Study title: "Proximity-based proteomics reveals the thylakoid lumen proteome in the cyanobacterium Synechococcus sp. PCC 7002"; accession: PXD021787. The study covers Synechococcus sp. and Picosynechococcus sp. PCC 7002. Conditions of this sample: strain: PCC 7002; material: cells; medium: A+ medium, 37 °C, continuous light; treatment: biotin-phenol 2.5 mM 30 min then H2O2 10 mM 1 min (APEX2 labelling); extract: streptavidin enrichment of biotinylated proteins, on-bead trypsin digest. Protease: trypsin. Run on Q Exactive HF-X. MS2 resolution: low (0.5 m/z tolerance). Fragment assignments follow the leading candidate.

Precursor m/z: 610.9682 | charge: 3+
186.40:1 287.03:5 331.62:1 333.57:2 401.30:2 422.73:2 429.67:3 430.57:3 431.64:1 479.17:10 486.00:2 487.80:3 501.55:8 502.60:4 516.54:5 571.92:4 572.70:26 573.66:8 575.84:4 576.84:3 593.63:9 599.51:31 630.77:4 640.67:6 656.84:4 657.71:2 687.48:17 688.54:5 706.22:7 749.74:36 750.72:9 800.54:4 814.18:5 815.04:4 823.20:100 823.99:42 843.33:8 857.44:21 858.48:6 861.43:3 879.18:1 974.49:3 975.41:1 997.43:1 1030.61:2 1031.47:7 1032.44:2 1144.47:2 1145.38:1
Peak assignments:
y6	687.48
y7	800.54
y8	857.44
y9++	486.00
y11++	593.63
b8	861.43
b9	974.49
b9++	487.80
b10	1031.47
b10++	516.54
b11	1144.47
b11++	572.70
y6 13C	688.54
y8 13C	858.48
b9 13C	975.41
b10 13C	1032.44
b11 13C	1145.38
Possible sequences:
#1 AMQVDTQSLGLDPEQAK - near certain, 99%
PTMs: none; Formula: C76H127N21O29S; Theoretical neutral mass: 1829.8829 Da; Mass error: -0.1 ppm; Matched intensity: 27%; Bonds covered: 5 of 16; Protein match: Glucose-1-phosphate adenylyltransferase (glgC, B1XLF1); Neutral mass: 1829.883 Da; Order not fixed by the main ion series: A1-T6, Q7-S8, D12-K17